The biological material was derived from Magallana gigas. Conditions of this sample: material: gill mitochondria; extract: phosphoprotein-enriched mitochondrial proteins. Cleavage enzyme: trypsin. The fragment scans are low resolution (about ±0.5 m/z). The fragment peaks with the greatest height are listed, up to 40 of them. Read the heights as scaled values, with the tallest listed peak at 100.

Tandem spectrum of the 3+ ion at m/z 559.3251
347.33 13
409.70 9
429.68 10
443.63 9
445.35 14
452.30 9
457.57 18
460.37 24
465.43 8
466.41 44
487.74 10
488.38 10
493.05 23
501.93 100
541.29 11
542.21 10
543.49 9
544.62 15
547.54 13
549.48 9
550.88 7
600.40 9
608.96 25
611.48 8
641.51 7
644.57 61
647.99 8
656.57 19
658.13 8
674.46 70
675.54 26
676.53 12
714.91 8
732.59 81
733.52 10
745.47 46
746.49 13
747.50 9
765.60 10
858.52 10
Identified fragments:
mz,ion
501.93,b9++
674.46,y6
745.47,y7
466.41,b8++
675.54,y6 13C
608.96,b11++
460.37,y4
493.05,b9-H2O++
656.57,b12-H2O++ or y6-H2O
746.49,y7 13C
347.33,y3
858.52,y8
429.68,y8++
765.60,b14++ or y14-H2O++
409.70,b7++
549.48,b10-H2O++
465.43,y9++
Leading candidate: QYKDLVALAITLAEK
Certainty: very high
Molecular formula: C77H130N18O23 | Monoisotopic mass: 1674.9556 Da | Mass error: -1.3 ppm | Explained intensity: 57% | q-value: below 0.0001 | Measured neutral mass: 1674.953 Da | Order not shown by the fragments: Q1-V6, I10-T11, A13-K15